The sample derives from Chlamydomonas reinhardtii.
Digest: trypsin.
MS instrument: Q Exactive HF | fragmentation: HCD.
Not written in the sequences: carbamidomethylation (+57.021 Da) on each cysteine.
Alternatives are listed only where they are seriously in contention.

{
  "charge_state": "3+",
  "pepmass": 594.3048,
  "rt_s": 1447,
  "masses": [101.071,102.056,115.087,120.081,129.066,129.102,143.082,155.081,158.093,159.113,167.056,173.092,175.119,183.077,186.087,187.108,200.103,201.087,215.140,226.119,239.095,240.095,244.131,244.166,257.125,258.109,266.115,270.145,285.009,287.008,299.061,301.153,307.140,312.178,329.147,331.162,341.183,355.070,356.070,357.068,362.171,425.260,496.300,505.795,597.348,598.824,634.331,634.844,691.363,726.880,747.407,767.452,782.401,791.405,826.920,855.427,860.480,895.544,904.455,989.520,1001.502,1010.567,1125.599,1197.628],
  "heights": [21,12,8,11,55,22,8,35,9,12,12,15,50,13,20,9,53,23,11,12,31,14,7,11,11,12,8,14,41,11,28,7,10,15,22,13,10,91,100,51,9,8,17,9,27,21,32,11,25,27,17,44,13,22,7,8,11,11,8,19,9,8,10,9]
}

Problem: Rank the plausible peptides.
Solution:
* AGAEANAADDKGLTALHR (0.99)

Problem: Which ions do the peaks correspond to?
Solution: a2+ at 101.071, Imm-E at 102.056, b2+ at 129.066, y1-NH3+ at 158.093, y1+ at 175.119, b3+ at 200.103, int. ANA at 257.125, int. GAE at 258.109, a4+ at 301.153, y2+ at 312.178, b4+ at 329.147, y3+ at 425.260, y4+ at 496.300, y9++ at 505.795, y5+ at 597.348, y11++ at 598.824, y13++ at 691.363, y14++ at 726.880, y7+ at 767.452, y15-H2O++ at 782.401, y15++ at 791.405, y16++ at 826.920, y17++ at 855.427, y8+ at 895.544, y9+ at 1010.567, y10+ at 1125.599

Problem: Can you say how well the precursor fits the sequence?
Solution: Error in ppm: +3.5 (calculated m/z 594.3027).

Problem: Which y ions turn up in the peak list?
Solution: y1, y2, y3, y4, y5, y7, y8, y9, y10, y11, y13, y14, y15, y16 and y17.